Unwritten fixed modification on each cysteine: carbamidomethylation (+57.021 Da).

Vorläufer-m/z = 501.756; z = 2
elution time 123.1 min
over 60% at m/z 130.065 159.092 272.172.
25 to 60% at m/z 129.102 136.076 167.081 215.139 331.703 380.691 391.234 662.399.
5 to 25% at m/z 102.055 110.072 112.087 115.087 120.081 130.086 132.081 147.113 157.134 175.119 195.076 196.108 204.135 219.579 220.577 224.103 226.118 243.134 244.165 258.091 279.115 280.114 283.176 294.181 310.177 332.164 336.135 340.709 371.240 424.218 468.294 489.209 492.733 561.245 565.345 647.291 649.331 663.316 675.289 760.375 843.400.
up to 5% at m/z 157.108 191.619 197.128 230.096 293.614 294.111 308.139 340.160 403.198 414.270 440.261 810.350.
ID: LEPPLT(ph)PR (99%)
Mods: phosphorylation on T6; Theoretical neutral mass: 1001.4947 Da; Matched intensity: 35%; Bonds covered: 4 of 7; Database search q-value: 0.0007; Taxon: Homo sapiens; Order taken from the database: L1-E2, P4-T6
Marked peaks: 102.06 (immonium E) | 112.09 (immonium R-NH3) | 157.11 (y1-H2O) | 175.12 (y1) | 215.14 (a2) | 243.13 (b2) | 272.17 (y2) | 283.18 (y5-H3PO4^2) | 331.70 (y6-H3PO4^2) | 332.16 (y5^2) | 380.69 (y6^2) | 468.29 (y4-H3PO4) | 489.21 (int. PPLT(ph)) | 565.35 (y5-H3PO4) | 662.40 (y6-H3PO4) | 663.32 (y5) | 760.38 (y6)

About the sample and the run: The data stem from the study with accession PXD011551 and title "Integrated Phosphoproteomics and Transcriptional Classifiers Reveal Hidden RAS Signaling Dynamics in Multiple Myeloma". Taxonomy: Homo sapiens. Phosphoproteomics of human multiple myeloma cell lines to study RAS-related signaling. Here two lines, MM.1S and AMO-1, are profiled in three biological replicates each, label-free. Sample conditions: health: multiple myeloma; strain: MM.1S; extract: phosphopeptide enrichment (Fe3+-IMAC). Proteins were digested with trypsin. Acquired on Q Exactive Plus with HCD.